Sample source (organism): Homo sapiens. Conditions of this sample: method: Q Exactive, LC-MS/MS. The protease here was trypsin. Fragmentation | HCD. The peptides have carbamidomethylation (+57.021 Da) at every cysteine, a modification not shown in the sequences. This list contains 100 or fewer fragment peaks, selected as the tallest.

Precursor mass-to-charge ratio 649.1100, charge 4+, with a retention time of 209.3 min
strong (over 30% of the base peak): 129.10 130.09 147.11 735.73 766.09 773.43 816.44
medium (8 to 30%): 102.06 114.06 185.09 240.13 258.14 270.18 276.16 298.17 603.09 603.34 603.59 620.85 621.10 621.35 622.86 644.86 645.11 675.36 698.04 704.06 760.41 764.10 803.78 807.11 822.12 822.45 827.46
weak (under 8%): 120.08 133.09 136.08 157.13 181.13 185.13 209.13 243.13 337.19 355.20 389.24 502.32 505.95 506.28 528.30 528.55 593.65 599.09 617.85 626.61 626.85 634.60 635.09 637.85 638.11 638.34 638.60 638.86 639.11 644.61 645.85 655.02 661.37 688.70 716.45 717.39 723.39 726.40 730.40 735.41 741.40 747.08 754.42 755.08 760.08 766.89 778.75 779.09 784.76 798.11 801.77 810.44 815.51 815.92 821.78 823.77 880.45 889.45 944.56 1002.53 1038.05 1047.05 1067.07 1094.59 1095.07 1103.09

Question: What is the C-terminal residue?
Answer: K = lysine.

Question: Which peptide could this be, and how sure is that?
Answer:
1) [Acetyl]-AALGEPVRLERDICRAIELLEK (99%)

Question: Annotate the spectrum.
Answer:
ion	m/z
immonium E	102.06
b1	114.06
y1-H2O	129.10
y1-NH3	130.09
y1	147.11
internal AL-CO	157.13
b2	185.09
internal AL	185.13
internal LE	243.13
y2-H2O	258.14
a3	270.18
y2	276.16
b3	298.17
b4-H2O	337.19
b4	355.20
y3	389.24
y4	502.32
b15^3	593.65
y20^4	603.09
y20^4 isotope	603.34
y20^4 2nd isotope	603.59
b11^2	617.85
y21^4	620.85
y21^4 isotope	621.10
y21^4 2nd isotope	621.35
y10^2	622.86
precursor-H2O^4	644.61
precursor-NH3^4	644.86
precursor-NH3^4 isotope	645.11
b17^3	655.02
b12^2	675.36
b18^3	698.04
y17^3	704.06
b13-NH3^2	723.39
b19^3	735.73
y18^3	747.08
y19^3	766.09
b20^3	773.43
y20^3	803.78
b21^3	816.44
y21^3	827.46
b18-NH3^2	1038.05
b19-NH3^2	1094.59
b19^2	1103.09